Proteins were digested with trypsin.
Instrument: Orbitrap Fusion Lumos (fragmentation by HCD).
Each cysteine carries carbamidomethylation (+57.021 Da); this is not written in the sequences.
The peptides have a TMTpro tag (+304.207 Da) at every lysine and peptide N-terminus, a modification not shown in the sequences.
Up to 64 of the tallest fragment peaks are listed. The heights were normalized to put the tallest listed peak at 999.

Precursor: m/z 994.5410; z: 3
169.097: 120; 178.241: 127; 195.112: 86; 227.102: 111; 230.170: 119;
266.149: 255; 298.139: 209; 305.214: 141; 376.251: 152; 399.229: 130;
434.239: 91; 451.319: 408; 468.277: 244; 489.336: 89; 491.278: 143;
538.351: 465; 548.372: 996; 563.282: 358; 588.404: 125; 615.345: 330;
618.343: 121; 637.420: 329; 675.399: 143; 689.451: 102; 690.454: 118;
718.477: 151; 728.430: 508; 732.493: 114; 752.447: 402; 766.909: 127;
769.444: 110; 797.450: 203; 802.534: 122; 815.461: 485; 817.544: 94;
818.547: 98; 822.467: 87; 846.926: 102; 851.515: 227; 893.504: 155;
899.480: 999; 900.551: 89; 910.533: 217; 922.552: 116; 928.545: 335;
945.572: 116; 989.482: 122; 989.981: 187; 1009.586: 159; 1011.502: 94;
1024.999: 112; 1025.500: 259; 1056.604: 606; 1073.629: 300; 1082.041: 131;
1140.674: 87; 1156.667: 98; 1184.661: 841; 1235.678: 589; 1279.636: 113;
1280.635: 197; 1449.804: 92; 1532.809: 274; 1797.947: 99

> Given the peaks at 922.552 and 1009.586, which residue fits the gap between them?
The gap comes to 87.034. The residue that fits is serine (S), residue mass 87.032.

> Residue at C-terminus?
It is lysine (K).

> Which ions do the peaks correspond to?
451.319,y1+ +K
538.351,y2+ +S
637.420,y3+ +V
752.447,y4+ +D
851.515,y5+ +V
922.552,y6+ +A
1009.586,y7+ +S
1235.678,y9+ +PE
618.343,y9++
1532.809,y12+ +PAE
766.909,y12++
1797.947,y15+ +PPA
899.480,y15++
468.277,b1+ +Y
615.345,b2+ +F
728.430,b3+ +I
815.461,b4+ +S
928.545,b5+ +L
1056.604,b6+ +Q
1184.661,b7+ +Q
1449.804,b10+ +PPA
797.450,b4-H2O+
910.533,b5-H2O+
900.551,a5+
1156.667,a7+
169.097,int. PA
195.112,int. PP
227.102,int. EP
266.149,int. PPA
298.139,int. PAE
434.239,int. PPAPA
563.282,int. PPAPAE
305.214,intact tag

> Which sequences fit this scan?
1. YFISLQQPPAPAEPESAVDVSK: almost certain

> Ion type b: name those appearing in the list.
b1, b2, b3, b4, b5, b6, b7 and b10.

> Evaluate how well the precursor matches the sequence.
Error -1.0 ppm vs. calculated m/z 994.5420.

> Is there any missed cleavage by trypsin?
No.

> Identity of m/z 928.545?
The ion b5+ accounts for m/z 928.545: the first 5 residues (YFISL), charge 1+.